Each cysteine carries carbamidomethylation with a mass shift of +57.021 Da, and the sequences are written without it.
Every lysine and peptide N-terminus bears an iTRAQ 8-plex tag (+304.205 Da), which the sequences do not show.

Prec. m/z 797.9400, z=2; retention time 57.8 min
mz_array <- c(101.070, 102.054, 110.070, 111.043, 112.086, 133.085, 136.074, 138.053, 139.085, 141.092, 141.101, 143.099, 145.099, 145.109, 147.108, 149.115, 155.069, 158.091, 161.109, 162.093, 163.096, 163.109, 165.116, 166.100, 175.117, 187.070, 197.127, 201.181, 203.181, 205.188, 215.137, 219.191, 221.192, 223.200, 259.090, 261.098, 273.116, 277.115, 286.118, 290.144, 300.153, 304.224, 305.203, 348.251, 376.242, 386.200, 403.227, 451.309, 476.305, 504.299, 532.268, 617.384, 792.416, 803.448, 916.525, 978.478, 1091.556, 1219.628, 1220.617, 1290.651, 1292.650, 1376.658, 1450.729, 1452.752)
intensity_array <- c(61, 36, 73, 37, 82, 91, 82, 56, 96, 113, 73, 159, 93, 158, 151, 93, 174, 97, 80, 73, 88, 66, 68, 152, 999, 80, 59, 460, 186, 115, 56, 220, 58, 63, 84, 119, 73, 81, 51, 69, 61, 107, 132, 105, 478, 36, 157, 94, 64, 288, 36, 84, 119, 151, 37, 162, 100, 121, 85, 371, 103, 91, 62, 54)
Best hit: AQLGEIFELDR (0.99)
Modifications: only the fixed ones
Precursor error: -0.9 ppm
Share of listed intensity explained: 42%
Backbone bonds with an ion: 9 of 10
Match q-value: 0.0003
Neutral mass: 1593.865 Da
Ion assignments: 101.070 Q immonium, 102.054 E immonium, 112.086 R-NH3 immonium, 158.091 y1-NH3, 175.117 y1, 273.116 y2-NH3, 290.144 y2, 300.153 internal LGE, 348.251 a1, 376.242 b1, 386.200 y3-NH3, 403.227 y3, 476.305 a2, 504.299 b2, 532.268 y4, 617.384 b3, 792.416 y6, 803.448 b5, 916.525 b6, 978.478 y8, 1091.556 y9, 1219.628 y10

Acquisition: Digested with trypsin. The fragmentation method was HCD, and the measurements were made on Q Exactive HF.